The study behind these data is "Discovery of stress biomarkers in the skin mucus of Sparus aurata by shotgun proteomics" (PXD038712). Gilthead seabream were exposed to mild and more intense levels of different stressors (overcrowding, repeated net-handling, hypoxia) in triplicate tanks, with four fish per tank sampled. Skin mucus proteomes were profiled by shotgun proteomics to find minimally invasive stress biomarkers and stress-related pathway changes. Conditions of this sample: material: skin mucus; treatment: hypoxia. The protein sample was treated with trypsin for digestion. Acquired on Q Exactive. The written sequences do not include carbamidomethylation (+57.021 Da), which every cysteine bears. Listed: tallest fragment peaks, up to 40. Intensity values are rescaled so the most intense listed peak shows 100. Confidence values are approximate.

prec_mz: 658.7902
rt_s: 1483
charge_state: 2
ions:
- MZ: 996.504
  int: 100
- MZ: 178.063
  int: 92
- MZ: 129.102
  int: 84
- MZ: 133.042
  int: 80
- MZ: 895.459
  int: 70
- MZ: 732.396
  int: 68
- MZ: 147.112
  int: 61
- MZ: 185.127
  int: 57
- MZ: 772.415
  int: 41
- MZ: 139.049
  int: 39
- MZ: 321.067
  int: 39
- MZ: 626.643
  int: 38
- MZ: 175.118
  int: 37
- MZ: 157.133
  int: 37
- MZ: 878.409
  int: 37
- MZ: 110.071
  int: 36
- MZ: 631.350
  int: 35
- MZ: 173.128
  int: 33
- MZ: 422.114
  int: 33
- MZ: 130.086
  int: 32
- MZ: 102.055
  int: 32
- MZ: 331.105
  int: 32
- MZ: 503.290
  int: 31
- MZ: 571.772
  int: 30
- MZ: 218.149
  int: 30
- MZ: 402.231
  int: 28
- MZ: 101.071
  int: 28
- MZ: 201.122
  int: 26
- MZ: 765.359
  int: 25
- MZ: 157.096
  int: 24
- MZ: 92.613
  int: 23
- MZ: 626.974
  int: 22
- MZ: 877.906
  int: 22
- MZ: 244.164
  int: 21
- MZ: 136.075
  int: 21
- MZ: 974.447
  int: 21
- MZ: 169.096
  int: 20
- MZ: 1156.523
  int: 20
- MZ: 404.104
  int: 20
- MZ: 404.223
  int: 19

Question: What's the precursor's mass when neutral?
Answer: From (m/z − 1.00728) × 2 we get 1315.566 Da.

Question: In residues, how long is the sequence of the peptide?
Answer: 10 residues long.

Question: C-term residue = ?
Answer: The residue is arginine (R).

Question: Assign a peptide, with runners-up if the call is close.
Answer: CCTYTQVQTR
Conf.: 0.99

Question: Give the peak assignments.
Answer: immonium Q 101.071 | a1 133.042 | immonium Y 136.075 | y1 175.118 | b2 321.067 | b3-H2O 404.104 | y3 404.223 | b3 422.114 | y4 503.290 | y5 631.350 | y6 732.396 | y7 895.459 | y8 996.504

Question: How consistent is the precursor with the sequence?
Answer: Theoretical m/z = 658.7897, thus error = +0.7 ppm.

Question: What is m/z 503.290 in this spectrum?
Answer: Identity of m/z 503.290: y4 - the last 4 residues (VQTR), charge 1+.

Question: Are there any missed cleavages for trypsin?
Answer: No missed sites.